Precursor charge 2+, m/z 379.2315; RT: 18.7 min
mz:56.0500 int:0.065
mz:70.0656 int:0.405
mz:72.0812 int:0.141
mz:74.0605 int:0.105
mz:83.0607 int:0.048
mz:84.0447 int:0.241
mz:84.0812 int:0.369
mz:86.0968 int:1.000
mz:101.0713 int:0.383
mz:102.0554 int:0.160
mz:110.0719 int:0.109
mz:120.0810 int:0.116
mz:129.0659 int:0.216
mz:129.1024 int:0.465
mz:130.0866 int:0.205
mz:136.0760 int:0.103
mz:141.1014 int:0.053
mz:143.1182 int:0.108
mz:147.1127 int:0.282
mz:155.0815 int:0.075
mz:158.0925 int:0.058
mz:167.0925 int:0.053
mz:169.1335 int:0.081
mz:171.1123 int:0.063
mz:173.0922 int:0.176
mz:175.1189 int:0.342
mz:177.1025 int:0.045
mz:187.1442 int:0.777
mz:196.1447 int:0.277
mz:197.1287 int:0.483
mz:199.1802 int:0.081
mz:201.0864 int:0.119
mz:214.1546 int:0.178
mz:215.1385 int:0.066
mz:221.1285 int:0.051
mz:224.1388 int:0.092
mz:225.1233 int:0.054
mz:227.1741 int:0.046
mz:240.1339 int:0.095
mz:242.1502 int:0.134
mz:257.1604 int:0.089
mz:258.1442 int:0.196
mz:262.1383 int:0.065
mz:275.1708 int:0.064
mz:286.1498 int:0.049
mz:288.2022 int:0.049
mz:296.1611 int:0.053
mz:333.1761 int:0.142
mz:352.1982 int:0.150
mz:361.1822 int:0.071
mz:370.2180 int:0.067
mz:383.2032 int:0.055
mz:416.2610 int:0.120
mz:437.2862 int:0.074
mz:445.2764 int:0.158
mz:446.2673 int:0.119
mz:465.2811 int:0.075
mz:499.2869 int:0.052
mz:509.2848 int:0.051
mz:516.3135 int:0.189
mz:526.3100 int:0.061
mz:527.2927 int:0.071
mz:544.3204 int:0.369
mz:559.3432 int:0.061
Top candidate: QIAGLQK
Reliability: strong, 95%
Elemental formula: C33H60N10O10; Calculated mass: 756.4494 Da; Explained intensity: 43%; Bonds covered: 4 of 6; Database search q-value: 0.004; Protein match: PTB domain-containing engulfment adapter protein 1 (GULP1, Q9UBP9); Location: 165-171; Measured neutral mass: 756.448 Da; Stretches of unproven order: Q1-I2, G4-L5
Fragment assignments: Q-NH3 immonium 84.0447, K-NH3 immonium 84.0812, L/I immonium 86.0968, a1 101.0713, y1-H2O 129.1024, y1-NH3 130.0866, y1 147.1127, a2 214.1546, b2-H2O 224.1388, b2-NH3 225.1233, b2 242.1502, y2-H2O 257.1604, y2-NH3 258.1442, y2 275.1708, b3-NH3 296.1611, b4-H2O 352.1982, y4 445.2764, b5-H2O 465.2811, y5-NH3 499.2869, y5 516.3135

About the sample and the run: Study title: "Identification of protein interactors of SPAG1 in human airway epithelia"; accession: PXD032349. The sample under study is from Homo sapiens. Proteins were proteolysed with trypsin. Fragmentation was carried out by HCD, with Q Exactive HF as the instrument.